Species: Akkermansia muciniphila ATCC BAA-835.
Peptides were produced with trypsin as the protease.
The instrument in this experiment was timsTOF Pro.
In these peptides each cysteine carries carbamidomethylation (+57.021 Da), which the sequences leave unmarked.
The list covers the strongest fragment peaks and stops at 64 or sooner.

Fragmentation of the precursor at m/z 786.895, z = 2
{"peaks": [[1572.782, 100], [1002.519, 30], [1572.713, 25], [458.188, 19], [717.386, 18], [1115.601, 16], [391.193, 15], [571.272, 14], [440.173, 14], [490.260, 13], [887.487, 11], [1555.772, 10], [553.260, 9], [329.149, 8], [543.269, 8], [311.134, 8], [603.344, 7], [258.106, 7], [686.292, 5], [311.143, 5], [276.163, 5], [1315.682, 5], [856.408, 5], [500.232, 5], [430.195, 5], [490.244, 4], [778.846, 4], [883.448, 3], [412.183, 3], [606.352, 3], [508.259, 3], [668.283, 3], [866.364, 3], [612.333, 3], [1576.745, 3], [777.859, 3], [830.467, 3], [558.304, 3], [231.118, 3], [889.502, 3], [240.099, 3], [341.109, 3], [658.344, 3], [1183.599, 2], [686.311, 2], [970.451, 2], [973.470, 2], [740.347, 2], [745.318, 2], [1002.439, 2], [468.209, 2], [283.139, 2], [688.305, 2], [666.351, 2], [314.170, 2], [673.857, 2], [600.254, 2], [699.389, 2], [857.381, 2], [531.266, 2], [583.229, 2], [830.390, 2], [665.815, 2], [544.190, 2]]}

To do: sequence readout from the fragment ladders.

Neutral mass 1571.775 Da (precursor m/z 786.895, 2+).

y ladder as read from the C-terminus, with water plus a proton (19.018) as the base:
y2 276.163: +257.145 = a gap that could be E + K, or R + T
y3 391.193: +115.030 = D
y4 490.260: +99.067 = V
y5 603.344: +113.084 = L/I
y6 717.386: +114.042 = N
y7 830.467: +113.081 = L/I
y8 887.487: +57.020 = G
y9 1002.519: +115.032 = D
y10 1115.601: +113.082 = L/I
y12 1315.682: +200.081 = a gap that could be A + E
Taking the last y ion from MH+ leaves 257.10 = a gap that could be A + W, or C(+57.02) + P, or E + Q

In the b series, reading runs from the N-terminus and begins at a proton (1.007):
b(n) 258.106: +257.099 = a gap that could be A + W, or C(+57.02) + P, or E + Q
b(n) 329.149: +71.043 = A
b(n) 458.188: +129.039 = E
b(n) 571.272: +113.084 = L/I
b(n) 686.292: +115.020 = D
b(n) 856.408: +170.116 = a gap that could be A + V, or G + L/I
b(n) 970.451: +114.043 = N

That gives [gap 257.099]AELDGLNLVD[gap 257.145]; these steps do not settle the rest. Mass does not tell L from I, so L stands for either.

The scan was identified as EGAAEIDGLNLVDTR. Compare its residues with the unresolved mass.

257.099 = EGA (calculated 257.101)
257.145 = TR (calculated 257.149)
Total: 1571.779 Da calculated, 1571.775 Da from the precursor.

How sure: 99%
Assignments:
parent: 1572.78
y9: 1002.52
b5: 458.19
y6: 717.39
y10: 1115.60
y3: 391.19
b6: 571.27
b5-H2O: 440.17
y4: 490.26
y8: 887.49
b6-H2O: 553.26
b4: 329.15
b4-H2O: 311.13
y5: 603.34
b3: 258.11
b7: 686.29
y2: 276.16
y12: 1315.68
b9: 856.41
b7-H2O: 668.28
y7: 830.47
y10 2+: 558.30
b3-H2O: 240.10
y12 2+: 658.34
b10: 970.45
int. AEI: 314.17
y6-H2O: 699.39